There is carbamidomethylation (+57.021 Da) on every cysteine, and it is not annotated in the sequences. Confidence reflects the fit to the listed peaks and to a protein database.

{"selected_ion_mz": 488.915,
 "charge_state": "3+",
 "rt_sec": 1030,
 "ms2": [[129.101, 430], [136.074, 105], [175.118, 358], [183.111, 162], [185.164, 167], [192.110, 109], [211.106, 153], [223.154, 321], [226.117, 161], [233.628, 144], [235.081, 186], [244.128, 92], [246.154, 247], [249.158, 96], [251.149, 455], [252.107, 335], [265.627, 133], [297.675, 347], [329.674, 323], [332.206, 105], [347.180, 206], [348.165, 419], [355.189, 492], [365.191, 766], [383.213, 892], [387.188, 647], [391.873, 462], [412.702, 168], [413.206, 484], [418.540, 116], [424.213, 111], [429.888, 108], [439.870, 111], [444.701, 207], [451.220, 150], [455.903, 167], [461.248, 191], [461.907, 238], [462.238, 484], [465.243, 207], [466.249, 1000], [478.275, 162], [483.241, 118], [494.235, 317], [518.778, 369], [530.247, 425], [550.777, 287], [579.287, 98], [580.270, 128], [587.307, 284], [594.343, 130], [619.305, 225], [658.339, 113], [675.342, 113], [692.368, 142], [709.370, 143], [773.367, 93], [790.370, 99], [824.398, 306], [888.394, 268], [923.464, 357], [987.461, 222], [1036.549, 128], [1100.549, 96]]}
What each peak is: {"175.118": "y1+ +R", "246.154": "y2+ +A", "383.213": "y3+ +H", "192.110": "y3++", "530.247": "y4+ +M(+15.99)", "265.627": "y4++", "658.339": "y5+ +K", "329.674": "y5++", "773.367": "y6+ +D", "387.188": "y6++", "888.394": "y7+ +D", "444.701": "y7++", "987.461": "y8+ +V", "494.235": "y8++", "1100.549": "y9+ +L", "550.777": "y9++", "619.305": "y10++ +H", "413.206": "y10+++", "451.220": "y11+++ +N", "365.191": "b3+ +LNH", "478.275": "b4+ +L", "692.368": "b6+ +VD", "466.249": "y4-CH4SO+", "233.628": "y4-CH4SO++", "594.343": "y5-CH4SO+", "297.675": "y5-CH4SO++", "709.370": "y6-CH4SO+", "355.189": "y6-CH4SO++", "824.398": "y7-CH4SO+", "412.702": "y7-CH4SO++", "923.464": "y8-CH4SO+", "462.238": "y8-CH4SO++", "1036.549": "y9-CH4SO+", "518.778": "y9-CH4SO++", "587.307": "y10-CH4SO++", "211.106": "b2-NH3+", "347.180": "b3-H2O+", "348.165": "b3-NH3+", "461.248": "b4-NH3+", "675.342": "b6-NH3+", "790.370": "b7-NH3+", "483.241": "parent-NH3+++", "223.154": "internal HL-CO", "244.128": "internal DK", "251.149": "internal HL", "252.107": "internal NH", "465.243": "internal HLVD"}
Likeliest peptide: LNHLVDDKM(+15.99)HAR
Estimated confidence: 99%
Alternative assignments: none
Modifications: oxidation on M9 | Share of listed intensity explained: 82% | Backbone bonds with an ion: 11 of 11 | Measured neutral mass: 1463.723 Da | Order not fixed by the main ion series: none

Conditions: Cleaved with trypsin. The instrument in this experiment was Orbitrap Fusion Lumos; ions were fragmented by HCD.